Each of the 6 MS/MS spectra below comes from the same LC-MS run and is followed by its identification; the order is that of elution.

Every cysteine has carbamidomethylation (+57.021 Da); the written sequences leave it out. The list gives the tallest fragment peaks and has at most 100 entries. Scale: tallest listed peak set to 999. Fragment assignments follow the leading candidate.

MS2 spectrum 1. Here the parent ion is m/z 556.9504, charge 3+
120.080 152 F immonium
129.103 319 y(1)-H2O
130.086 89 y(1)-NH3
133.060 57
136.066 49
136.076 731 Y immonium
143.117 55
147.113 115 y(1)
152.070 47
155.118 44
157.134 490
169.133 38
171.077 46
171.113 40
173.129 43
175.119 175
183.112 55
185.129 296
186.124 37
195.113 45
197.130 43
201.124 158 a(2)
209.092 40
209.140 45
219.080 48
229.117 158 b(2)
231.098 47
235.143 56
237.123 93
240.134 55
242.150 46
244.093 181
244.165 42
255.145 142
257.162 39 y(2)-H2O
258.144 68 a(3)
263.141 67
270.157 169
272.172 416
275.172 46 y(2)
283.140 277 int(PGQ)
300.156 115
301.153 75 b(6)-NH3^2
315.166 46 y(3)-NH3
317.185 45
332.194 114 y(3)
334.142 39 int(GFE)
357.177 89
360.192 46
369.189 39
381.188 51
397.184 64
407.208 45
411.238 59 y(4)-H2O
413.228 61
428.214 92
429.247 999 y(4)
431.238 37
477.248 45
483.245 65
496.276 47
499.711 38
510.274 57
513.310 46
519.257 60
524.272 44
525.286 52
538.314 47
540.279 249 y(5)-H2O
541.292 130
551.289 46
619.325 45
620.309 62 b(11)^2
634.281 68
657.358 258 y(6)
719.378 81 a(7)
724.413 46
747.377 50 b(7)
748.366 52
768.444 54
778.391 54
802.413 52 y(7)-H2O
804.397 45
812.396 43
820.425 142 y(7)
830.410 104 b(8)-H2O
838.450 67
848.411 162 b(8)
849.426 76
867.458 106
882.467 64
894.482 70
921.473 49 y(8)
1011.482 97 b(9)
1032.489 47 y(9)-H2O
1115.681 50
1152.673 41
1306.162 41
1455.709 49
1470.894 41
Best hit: LDGKGFETYVEPGQK picked at isotope +1
Estimated probability: 0.99
Modifications: none; Calculated mass: 1666.8203 Da; Bond coverage: 8 of 14; Order not shown by the fragments: L1-D2, G3-E7, V10-E11

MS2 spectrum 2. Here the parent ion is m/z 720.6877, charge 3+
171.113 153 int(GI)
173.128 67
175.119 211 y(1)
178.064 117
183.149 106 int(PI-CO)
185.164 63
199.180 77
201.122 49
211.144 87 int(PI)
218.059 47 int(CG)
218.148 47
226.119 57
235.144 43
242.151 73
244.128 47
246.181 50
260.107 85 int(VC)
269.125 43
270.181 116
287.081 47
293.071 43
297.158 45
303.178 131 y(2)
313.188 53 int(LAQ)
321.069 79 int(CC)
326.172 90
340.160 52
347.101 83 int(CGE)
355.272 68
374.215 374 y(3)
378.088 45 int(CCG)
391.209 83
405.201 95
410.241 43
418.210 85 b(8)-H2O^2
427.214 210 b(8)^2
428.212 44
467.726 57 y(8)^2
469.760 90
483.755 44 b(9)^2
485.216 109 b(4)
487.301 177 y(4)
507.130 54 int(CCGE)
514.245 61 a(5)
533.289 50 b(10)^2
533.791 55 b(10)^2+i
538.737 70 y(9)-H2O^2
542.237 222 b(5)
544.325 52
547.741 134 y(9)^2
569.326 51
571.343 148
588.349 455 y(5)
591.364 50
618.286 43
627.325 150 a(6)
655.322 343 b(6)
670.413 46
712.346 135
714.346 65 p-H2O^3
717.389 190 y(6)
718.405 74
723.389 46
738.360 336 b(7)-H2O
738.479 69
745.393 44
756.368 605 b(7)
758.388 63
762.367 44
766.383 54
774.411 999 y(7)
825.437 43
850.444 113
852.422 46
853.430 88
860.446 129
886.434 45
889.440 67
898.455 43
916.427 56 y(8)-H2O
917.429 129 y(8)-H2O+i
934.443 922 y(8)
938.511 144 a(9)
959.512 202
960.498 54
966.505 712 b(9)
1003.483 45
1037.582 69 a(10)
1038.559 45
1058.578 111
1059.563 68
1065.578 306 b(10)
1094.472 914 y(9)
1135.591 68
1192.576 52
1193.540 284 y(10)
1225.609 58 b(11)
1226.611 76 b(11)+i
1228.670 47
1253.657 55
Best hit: AFEHGITPIVCCGETLAQR picked at isotope +1
Estimated probability: 0.99
Modifications: only the fixed ones; Calculated mass: 2158.0299 Da; Bond coverage: 15 of 18; Order not shown by the fragments: A1-H4

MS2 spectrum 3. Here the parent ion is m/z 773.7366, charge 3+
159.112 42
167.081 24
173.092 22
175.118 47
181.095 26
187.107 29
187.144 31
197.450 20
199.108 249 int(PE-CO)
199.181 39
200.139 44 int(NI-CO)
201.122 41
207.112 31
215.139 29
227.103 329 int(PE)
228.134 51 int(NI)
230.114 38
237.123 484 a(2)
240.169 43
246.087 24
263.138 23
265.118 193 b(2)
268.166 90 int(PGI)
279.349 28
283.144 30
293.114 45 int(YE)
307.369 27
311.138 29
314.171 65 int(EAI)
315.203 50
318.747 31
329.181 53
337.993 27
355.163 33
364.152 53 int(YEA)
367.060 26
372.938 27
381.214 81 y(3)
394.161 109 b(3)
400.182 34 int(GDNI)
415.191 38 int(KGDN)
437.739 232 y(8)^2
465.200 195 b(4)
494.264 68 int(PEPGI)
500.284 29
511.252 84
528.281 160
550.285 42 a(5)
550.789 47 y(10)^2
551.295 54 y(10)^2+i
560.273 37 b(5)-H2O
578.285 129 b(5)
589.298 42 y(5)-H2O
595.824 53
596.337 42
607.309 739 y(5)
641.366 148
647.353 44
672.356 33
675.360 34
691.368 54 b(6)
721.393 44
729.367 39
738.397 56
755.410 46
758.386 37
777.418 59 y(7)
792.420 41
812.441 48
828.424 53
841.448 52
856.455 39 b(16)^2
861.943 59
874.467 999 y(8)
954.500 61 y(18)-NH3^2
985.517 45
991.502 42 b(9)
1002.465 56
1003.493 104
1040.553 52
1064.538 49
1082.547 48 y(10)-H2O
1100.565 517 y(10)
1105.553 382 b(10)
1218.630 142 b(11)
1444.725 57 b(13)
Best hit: TYEAIIKGDNIPEPGIPESFK picked at isotope +1
Estimated probability: 0.99
Modifications: none; Calculated mass: 2317.1842 Da; Bond coverage: 12 of 20; Order not shown by the fragments: T1-Y2, K7-D9, P12-E13, G15-I16, P17-E18, S19-K21

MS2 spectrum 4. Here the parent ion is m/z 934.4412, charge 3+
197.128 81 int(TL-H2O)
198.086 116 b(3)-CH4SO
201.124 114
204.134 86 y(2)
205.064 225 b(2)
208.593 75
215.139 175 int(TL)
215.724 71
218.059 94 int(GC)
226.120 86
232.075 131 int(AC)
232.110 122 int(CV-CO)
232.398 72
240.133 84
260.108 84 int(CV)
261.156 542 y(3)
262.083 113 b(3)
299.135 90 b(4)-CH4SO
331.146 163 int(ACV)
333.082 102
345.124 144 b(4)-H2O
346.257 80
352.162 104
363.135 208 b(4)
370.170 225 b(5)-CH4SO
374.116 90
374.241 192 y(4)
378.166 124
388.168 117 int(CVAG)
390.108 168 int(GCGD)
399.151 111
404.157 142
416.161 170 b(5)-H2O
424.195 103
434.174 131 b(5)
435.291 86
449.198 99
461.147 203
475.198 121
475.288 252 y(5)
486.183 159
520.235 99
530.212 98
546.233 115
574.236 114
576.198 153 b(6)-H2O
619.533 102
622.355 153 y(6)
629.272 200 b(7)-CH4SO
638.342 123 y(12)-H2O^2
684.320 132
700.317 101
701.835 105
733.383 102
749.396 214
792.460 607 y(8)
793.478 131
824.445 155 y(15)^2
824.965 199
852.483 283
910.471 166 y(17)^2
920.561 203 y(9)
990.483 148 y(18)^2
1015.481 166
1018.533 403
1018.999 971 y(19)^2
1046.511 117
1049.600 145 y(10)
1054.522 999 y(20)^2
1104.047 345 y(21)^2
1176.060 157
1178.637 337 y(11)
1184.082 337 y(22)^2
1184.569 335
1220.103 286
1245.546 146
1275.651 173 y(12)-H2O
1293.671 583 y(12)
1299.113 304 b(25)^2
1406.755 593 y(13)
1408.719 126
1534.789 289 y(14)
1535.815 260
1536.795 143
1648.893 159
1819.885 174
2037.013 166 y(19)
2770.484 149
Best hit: GM(ox)GTACVAGCGDIQLDEEKGLFTLGGK picked at isotope +1
Estimated probability: 0.99
Modifications: oxidation on M2; Calculated mass: 2799.2878 Da; Bond coverage: 22 of 26; Order not shown by the fragments: G1-M2, G11-D12, G20-L21, G26-K27

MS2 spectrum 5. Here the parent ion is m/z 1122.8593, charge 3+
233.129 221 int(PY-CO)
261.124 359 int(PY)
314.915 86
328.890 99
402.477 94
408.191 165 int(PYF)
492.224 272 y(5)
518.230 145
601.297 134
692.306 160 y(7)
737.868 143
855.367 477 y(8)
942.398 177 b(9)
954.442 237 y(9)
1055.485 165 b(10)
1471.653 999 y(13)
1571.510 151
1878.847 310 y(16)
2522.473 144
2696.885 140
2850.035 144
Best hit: SLVDGPEDEIITFAPYFPEYQVYAEGAGCK picked at isotope +1
Estimated probability: 0.90
Modifications: only the fixed ones; Calculated mass: 3364.5486 Da; Bond coverage: 8 of 29; Order not shown by the fragments: S1-E9, I11-A14, P15-F17, P18-Q21, A24-E25, G26-K30

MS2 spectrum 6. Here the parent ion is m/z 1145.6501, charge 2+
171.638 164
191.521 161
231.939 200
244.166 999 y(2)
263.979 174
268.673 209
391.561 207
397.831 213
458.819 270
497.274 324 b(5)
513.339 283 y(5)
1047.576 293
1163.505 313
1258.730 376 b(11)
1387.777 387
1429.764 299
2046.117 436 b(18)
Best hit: TPAQVILHWLVQNEFGVIPK picked at isotope +1
Estimated probability: 0.90
Modifications: none; Calculated mass: 2288.2681 Da; Bond coverage: 4 of 19; Order not shown by the fragments: T1-V5, I6-V11, Q12-F15, G16-I18, P19-K20

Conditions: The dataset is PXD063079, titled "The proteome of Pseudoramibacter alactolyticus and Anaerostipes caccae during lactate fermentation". Species listed for the study: Anaerostipes caccae and Pseudoramibacter alactolyticus. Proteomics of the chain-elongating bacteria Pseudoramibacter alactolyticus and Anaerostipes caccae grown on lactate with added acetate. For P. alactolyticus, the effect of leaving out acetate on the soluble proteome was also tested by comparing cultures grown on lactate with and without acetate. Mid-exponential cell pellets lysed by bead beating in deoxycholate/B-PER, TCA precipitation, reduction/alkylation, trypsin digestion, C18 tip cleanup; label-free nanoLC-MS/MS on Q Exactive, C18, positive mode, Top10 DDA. Sample conditions: material: cells; time: mid-exponential phase. The sample was digested using trypsin. MS2 spectra: HCD, acquired on Q Exactive.